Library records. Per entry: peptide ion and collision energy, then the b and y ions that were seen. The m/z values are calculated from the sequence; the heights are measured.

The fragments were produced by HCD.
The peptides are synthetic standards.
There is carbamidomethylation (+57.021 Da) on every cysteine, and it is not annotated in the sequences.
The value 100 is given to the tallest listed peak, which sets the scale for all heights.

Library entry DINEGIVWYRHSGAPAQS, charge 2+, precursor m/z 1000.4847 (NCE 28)
229.118, 9 (b2);
234.108, 19 (y2);
305.146, 4 (y3);
343.161, 16 (b3);
402.198, 100 (y4);
472.204, 10 (b4);
473.235, 9 (y5);
529.225, 32 (b5);
530.257, 6 (y6);
617.289, 8 (y7);
630.299, 4 (y11^2);
642.309, 26 (b6);
679.834, 8 (y12^2);
692.344, 3 (b11^2);
735.860, 3 (b12^2);
736.376, 6 (y13^2);
741.378, 11 (b7);
754.348, 11 (y8);
764.371, 8 (b13^2);
764.886, 22 (y14^2);
799.889, 41 (b14^2);
829.408, 10 (y15^2);
848.416, 9 (b15^2);
883.934, 30 (b16^2);
886.429, 24 (y16^2);
910.449, 22 (y9);
927.457, 5 (b8);
942.971, 16 (y17^2);
947.963, 59 (b17^2);
1073.512, 27 (y10);
1090.520, 2 (b9);
1246.621, 8 (b10);
1259.592, 41 (y11);
1358.660, 25 (y12);
1383.680, 7 (b11);
1470.712, 2 (b12);
1471.744, 2 (y13);
1527.734, 1 (b13);
1528.766, 4 (y14);
1598.771, 6 (b14)

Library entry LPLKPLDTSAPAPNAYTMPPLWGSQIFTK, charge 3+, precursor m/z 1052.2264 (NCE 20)
147.113, 1 (y1);
211.144, 2 (b2);
248.160, 2 (y2);
324.228, 1 (b3);
395.229, 4 (y3);
452.323, 3 (b4);
508.313, 1 (y4);
549.376, 1 (b5);
588.824, 2 (y10^2);
602.850, 2 (b12^2);
636.372, 1 (y5);
637.351, 84 (y11^2);
651.377, 1 (b13^2);
662.460, 1 (b6);
702.871, 6 (y12^2);
708.398, 3 (b14^2);
723.404, 1 (y6);
743.917, 11 (b15^2);
753.395, 2 (y13^2);
777.487, 2 (b7);
780.425, 8 (y7);
825.448, 10 (b16^2);
834.926, 2 (y14^2);
875.972, 22 (b17^2);
878.535, 1 (b8);
941.493, 32 (b18^2);
965.567, 2 (b9);
966.504, 5 (y8);
975.993, 12 (y17^2);
990.019, 3 (b19^2);
1036.604, 14 (b10);
1060.038, 9 (y19^2);
1079.588, 1 (y9);
1095.087, 1 (b21^2);
1095.556, 2 (y20^2);
1176.641, 10 (y10);
1188.127, 2 (b22^2);
1189.596, 1 (y22^2);
1204.694, 17 (b12);
1273.694, 100 (y11);
1324.183, 1 (b25^2);
1380.725, 1 (b26^2);
1404.734, 10 (y12);
1486.826, 2 (b15);
1505.782, 11 (y13);
1649.890, 1 (b16);
1668.845, 4 (y14);
1750.937, 1 (b17);
1881.978, 9 (b18);
1950.978, 1 (y17)

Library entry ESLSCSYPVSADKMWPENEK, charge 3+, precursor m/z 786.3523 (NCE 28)
147.113, 4 (y1);
217.082, 14 (b2);
276.155, 3 (y2);
330.166, 5 (b3);
390.198, 5 (y3);
417.198, 4 (b4);
531.258, 3 (y8^2);
588.771, 4 (y9^2);
616.294, 39 (y5);
667.806, 13 (y11^2);
717.340, 6 (y12^2);
765.867, 100 (y13^2);
802.373, 13 (y6);
847.398, 33 (y14^2);
890.914, 57 (y15^2);
933.413, 7 (y7);
970.930, 44 (y16^2);
1014.445, 64 (y17^2);
1061.508, 3 (y8);
1070.988, 11 (y18^2);
1176.535, 5 (y9);
1247.573, 4 (y10);
1334.604, 6 (y11);
1433.673, 3 (y12);
1530.726, 9 (y13)

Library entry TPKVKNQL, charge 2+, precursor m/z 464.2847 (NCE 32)
132.102, 10 (y1);
199.108, 26 (b2);
260.160, 7 (y2);
327.203, 14 (b3);
334.708, 12 (b6^2);
365.235, 24 (y6^2);
374.203, 11 (y3);
398.737, 13 (b7^2);
413.761, 100 (y7^2);
426.271, 20 (b4);
502.298, 27 (y4);
554.366, 6 (b5);
601.367, 48 (y5);
668.409, 7 (b6);
729.462, 58 (y6);
796.468, 3 (b7);
826.515, 13 (y7)

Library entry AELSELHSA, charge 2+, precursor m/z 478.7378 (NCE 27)
177.087, 2 (y2);
201.087, 94 (b2);
314.146, 17 (y3);
314.171, 4 (b3);
322.156, 3 (y6^2);
378.698, 14 (y7^2);
401.203, 2 (b4);
427.230, 13 (y4);
434.214, 1 (b8^2);
443.219, 1 (y8^2);
530.246, 1 (b5);
556.273, 17 (y5);
643.305, 80 (y6);
756.389, 100 (y7);
780.389, 1 (b7);
867.421, 5 (b8);
885.431, 4 (y8)

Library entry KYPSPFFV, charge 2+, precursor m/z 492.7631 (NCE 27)
118.086, 30 (y1);
265.155, 76 (y2);
287.155, 8 (b5^2);
476.250, 9 (b4);
509.276, 12 (y4);
573.303, 6 (b5);
693.361, 10 (y6);
720.372, 100 (b6);
867.440, 31 (b7)

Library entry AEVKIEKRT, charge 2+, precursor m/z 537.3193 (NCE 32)
120.066, 49 (y1);
201.087, 100 (b2);
300.155, 27 (b3);
387.745, 11 (y6^2);
437.279, 49 (y7^2);
477.790, 36 (b8^2);
501.801, 20 (y8^2);
774.483, 49 (y6);
873.552, 63 (y7);
954.573, 10 (b8)